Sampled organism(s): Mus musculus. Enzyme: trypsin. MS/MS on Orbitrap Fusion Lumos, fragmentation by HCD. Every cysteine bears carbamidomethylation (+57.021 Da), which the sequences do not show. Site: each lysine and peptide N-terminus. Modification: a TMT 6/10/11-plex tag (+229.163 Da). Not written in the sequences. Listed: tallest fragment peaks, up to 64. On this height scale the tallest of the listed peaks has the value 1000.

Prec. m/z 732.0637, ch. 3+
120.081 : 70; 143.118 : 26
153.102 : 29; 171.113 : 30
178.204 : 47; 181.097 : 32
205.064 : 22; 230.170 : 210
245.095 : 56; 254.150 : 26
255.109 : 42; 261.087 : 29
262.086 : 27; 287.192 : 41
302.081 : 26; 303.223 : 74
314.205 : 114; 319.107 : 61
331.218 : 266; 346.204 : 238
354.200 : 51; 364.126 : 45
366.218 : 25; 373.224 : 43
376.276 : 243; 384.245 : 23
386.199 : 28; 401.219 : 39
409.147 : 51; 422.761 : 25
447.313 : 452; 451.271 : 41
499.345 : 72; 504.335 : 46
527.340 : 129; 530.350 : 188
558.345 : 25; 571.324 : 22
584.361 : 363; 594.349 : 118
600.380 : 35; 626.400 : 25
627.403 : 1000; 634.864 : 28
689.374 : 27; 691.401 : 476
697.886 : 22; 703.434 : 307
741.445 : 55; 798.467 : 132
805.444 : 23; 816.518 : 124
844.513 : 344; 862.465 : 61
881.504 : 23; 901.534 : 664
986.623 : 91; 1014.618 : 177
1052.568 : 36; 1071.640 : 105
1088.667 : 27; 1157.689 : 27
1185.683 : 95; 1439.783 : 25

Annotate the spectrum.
{"376.276": "y1 +K", "447.313": "y2 +A", "594.349": "y3 +M[+15.9949]", "691.401": "y4 +P", "346.204": "y4++", "805.444": "y5 +N", "862.465": "y6 +G", "331.218": "b1 +T", "527.340": "b3 +PV", "584.361": "b4 +G", "844.513": "b6 +FI", "901.534": "b7 +G", "1014.618": "b8 +L", "1071.640": "b9 +G", "1185.683": "b10 +N", "530.350": "y3-CH4SO", "627.403": "y4-CH4SO", "314.205": "y4-CH4SO++", "741.445": "y5-CH4SO", "798.467": "y6-CH4SO", "1439.783": "b13-CH4SO", "303.223": "a1", "499.345": "a3", "816.518": "a6", "986.623": "a8", "1157.689": "a10", "143.118": "int IG-CO", "171.113": "int IG", "205.064": "int M[+15.9949]G", "245.095": "int PM[+15.9949]", "254.150": "int PVG", "262.086": "int NM[+15.9949]", "319.107": "int GNM[+15.9949]", "401.219": "int PVGF", "571.324": "int PVGFIG", "120.081": "imm(F)", "230.170": "tag ion"}

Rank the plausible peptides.
- TPVGFIGLGNM[+15.9949]GNPM[+15.9949]AK (confidence 0.99)

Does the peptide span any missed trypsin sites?
None were missed.

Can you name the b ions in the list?
b1, b3, b4, b6, b7, b8, b9 and b10.